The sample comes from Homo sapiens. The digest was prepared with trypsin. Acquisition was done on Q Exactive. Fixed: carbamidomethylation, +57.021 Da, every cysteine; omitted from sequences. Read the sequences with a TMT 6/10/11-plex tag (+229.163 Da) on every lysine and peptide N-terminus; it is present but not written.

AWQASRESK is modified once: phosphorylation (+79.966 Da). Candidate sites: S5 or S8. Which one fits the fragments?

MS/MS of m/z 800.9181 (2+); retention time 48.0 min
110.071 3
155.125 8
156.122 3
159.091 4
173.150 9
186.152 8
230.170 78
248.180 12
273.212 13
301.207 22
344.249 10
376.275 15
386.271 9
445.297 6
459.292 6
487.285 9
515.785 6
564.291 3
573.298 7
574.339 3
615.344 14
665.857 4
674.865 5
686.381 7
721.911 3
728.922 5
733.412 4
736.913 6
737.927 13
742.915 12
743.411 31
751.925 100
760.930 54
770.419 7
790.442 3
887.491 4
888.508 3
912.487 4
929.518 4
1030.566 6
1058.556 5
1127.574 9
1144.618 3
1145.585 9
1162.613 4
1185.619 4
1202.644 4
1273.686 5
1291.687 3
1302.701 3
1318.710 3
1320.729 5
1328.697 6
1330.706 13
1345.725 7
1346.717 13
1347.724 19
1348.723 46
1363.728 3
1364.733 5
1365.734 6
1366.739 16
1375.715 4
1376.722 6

Answer: S8 (AWQASRES(+79.97)K). Evidence: b6 at 929.518 and b7 at 1058.556. Fits S8. Does not fit S5.

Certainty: 99%
Matched peaks: 159.091 immonium W | 230.170 intact tag | 273.212 a1 | 301.207 b1 | 376.275 y1 | 445.297 y2-H3PO4 | 459.292 a2 | 487.285 b2 | 564.291 b8-H3PO4^2+ | 574.339 y3-H3PO4 | 615.344 b3 | 686.381 b4 | 751.925 precursor-H3PO4^2+ | 888.508 y6-H3PO4 | 912.487 b6-NH3 | 929.518 b6 | 1030.566 a7 | 1058.556 b7 | 1127.574 b8-H3PO4 | 1202.644 y8-H3PO4